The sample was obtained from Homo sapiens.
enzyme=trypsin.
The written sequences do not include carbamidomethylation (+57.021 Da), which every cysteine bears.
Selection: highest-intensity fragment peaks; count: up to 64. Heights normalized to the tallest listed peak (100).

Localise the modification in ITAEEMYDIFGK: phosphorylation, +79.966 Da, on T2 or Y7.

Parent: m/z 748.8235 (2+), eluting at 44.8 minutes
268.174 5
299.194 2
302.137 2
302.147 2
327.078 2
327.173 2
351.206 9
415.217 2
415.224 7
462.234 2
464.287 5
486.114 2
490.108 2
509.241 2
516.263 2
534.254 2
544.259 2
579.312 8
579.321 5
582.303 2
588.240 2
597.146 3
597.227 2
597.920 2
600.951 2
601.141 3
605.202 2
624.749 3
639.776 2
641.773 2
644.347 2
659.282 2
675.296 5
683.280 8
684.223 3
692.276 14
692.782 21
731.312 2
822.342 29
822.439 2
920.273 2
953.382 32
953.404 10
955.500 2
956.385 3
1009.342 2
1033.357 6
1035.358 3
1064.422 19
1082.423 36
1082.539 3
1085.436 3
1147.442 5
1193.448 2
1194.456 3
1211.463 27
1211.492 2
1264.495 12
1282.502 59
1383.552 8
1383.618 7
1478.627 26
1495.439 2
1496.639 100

The residue carrying it is Y7: ITAEEMY[Phospho]DIFGK. Checked against y7 at 953.382, y8 at 1082.423 and y10 at 1282.502: Y7 fits, no fit for T2.

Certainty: 99%
Peak assignments: 351.206 [y3], 464.287 [y4], 579.312 [y5], 822.342 [y6], 953.382 [y7], 1082.423 [y8], 1211.463 [y9], 1282.502 [y10], 1383.552 [y11], 692.276 [y11²⁺], 415.217 [b4], 544.259 [b5], 675.296 [b6], 1033.357 [b8], 1064.422 [y8-H2O], 1193.448 [y9-H2O], 597.227 [y9-H2O²⁺], 1264.495 [y10-H2O], 683.280 [y11-H2O²⁺], 516.263 [a5], 1496.639 [precursor], 692.782 [y11²⁺+i], 1194.456 [y9-H2O+i]